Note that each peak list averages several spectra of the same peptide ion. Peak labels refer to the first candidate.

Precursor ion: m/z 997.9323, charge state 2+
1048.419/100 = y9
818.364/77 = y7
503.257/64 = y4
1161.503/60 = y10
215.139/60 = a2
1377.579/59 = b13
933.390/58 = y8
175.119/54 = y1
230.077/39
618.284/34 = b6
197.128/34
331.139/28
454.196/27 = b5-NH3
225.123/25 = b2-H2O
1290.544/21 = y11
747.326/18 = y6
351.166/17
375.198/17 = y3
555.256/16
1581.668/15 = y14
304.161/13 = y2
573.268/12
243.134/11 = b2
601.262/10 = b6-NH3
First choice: EIGNGFSELN(+0.98)DAEDQAER (confident)
Monoisotopic mass: 1993.8501 Da
Bond coverage: 14 of 17
Protein match: Lysine--tRNA ligase, heat inducible (lysU, P0A8N5)
Position in protein: 422-439
Protein's organism: Escherichia coli

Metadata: Derived from Escherichia coli. The experiment used HCD for fragmentation.